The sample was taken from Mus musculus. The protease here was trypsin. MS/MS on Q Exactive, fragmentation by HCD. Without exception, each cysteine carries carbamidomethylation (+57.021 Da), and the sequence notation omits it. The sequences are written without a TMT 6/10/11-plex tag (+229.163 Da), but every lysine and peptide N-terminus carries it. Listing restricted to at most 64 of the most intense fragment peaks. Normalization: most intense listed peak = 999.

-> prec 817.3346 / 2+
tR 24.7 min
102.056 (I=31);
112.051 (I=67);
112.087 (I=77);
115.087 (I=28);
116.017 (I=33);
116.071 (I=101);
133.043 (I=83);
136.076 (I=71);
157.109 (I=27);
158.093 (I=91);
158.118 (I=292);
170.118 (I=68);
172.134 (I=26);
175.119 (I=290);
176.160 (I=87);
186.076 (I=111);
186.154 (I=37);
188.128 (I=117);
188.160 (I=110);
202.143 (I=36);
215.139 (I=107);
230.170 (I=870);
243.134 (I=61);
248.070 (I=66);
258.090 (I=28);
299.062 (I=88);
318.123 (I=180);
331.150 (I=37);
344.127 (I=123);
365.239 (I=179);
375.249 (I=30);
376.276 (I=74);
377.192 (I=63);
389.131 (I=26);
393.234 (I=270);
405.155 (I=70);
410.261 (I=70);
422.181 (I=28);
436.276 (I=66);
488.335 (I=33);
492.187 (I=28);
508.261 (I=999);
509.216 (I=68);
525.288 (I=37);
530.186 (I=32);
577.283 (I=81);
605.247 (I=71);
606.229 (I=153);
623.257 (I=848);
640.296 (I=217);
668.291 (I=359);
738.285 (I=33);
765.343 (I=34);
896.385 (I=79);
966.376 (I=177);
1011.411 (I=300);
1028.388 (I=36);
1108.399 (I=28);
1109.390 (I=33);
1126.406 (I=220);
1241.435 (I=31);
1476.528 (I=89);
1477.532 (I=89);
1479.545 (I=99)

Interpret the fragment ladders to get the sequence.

The precursor, m/z 817.3346 with charge state 2+, has neutral mass 1632.655 Da.

y series (read from the C-terminus; start 19.018, water plus a proton):
y1 175.119: +156.101 = R
y3 422.181: +247.062 = a gap consistent with C(+57.02) + S
y4 509.216: +87.035 = S
y5 623.257: +114.041 = N
y6 738.285: +115.028 = D
y8 966.376: +228.091 = a gap consistent with M + P, or N + N
y9 1126.406: +160.030 = C(+57.02)
y10 1241.435: +115.029 = D
How far from the last y ion to MH+? 392.23 = Y with the terminal +229.16

b fragments, read from the N-terminus, starting with one proton (1.007):
b1 393.234: +392.227 = Y with the terminal +229.16
b2 508.261: +115.027 = D
b3 668.291: +160.030 = C(+57.02)
b4 765.343: +97.052 = P
b5 896.385: +131.042 = M
b6 1011.411: +115.026 = D

Partial sequence: YDCPMDNS{247.062}R.

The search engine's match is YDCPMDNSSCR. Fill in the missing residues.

SC[Carbamidomethyl] accounts for the 247.062 gap (calc. 247.063).
Whole peptide: calculated 1632.653 Da, measured 1632.655.

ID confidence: near certain
Assignments: 175.119 [y1]; 422.181 [y3]; 509.216 [y4]; 623.257 [y5]; 738.285 [y6]; 966.376 [y8]; 1126.406 [y9]; 1241.435 [y10]; 393.234 [b1]; 508.261 [b2]; 668.291 [b3]; 765.343 [b4]; 896.385 [b5]; 1011.411 [b6]; 157.109 [y1-H2O]; 158.093 [y1-NH3]; 318.123 [y2-NH3]; 405.155 [y3-NH3]; 492.187 [y4-NH3]; 605.247 [y5-H2O]; 606.229 [y5-NH3]; 1108.399 [y9-H2O]; 1109.390 [y9-NH3]; 365.239 [a1]; 640.296 [a3]; 248.070 [SC internal]; 258.090 [CP internal]; 344.127 [PMD internal]; 389.131 [CPM internal]; 112.087 [imm. R-NH3]; 133.043 [imm. C(cam)]; 136.076 [imm. Y]; 230.170 [tag ion]